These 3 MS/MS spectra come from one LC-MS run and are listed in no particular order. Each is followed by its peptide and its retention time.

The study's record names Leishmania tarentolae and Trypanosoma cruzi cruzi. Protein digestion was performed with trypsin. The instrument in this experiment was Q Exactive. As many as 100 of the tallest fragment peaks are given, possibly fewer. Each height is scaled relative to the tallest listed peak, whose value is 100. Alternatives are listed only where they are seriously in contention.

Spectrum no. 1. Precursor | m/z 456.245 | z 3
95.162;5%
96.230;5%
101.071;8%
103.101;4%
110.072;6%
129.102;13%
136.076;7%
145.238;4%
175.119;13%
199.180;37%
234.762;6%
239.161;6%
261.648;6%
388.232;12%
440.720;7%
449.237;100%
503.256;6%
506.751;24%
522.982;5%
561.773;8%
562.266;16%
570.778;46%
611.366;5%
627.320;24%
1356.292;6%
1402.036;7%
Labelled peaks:
449.237  y7^2
570.778  y9^2
199.180  a2
506.751  y8^2
627.320  y10^2
562.266  y9-NH3^2
175.119  y1
388.232  y3
561.773  y9-H2O^2
101.071  imm Q
440.720  y7-NH3^2
503.256  y4
110.072  imm H
Candidate peptides:
1) LLQN[Deamidated]TRHDVNR - firm
RT (min): 34.5

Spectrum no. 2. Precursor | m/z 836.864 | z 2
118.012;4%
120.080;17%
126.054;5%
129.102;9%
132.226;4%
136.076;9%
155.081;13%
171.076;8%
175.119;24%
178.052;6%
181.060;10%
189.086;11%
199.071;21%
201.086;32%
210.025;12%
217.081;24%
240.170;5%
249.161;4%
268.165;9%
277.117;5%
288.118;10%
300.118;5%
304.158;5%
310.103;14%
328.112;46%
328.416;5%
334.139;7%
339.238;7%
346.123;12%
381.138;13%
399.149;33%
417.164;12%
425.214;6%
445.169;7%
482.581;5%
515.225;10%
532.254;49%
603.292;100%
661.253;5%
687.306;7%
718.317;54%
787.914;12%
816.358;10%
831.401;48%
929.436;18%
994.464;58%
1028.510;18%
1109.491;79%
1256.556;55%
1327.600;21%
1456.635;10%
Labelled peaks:
603.292  y5
1109.491  y9
994.464  y8
1256.556  y10
718.317  y6
532.254  y4
831.401  y7
328.112  b3-H2O
399.149  b4-H2O
201.086  EA internal
217.081  b2
175.119  y1
199.071  b2-H2O
1327.600  y11
120.080  imm F
346.123  b3
417.164  b4
189.086  a2
288.118  SEA internal
1456.635  y12
515.225  y4-NH3
136.076  imm Y
334.139  AFD internal
661.253  b6-H2O
304.158  y2
Candidate peptides:
1) ESEAFDYLDAPMER - firm
RT (min): 120.0

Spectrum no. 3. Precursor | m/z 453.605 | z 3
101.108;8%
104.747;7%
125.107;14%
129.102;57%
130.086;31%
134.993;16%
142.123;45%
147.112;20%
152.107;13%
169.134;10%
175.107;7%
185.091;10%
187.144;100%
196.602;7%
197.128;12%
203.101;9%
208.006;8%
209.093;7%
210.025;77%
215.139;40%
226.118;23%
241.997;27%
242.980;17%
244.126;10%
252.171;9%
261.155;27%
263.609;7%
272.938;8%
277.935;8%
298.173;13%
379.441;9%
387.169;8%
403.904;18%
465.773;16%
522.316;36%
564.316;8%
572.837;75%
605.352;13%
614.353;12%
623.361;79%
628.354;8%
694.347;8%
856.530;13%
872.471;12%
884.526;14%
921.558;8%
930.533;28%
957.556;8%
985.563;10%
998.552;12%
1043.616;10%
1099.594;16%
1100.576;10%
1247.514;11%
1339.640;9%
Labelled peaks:
187.144  a2
623.361  y11^2
572.837  y10^2
129.102  y1-H2O
215.139  b2
522.316  y9^2
130.086  y1-NH3
930.533  y8
261.155  y2
147.112  y1
465.773  y8^2
298.173  b3-H2O
197.128  b2-H2O
614.353  y11-H2O^2
1043.616  y9
185.091  TT-H2O internal
985.563  b9
244.126  y2-NH3
203.101  TT internal
101.108  imm K
175.107  TT-CO internal
Candidate peptides:
1) LTTLTVREALNK - firm
RT (min): 77.3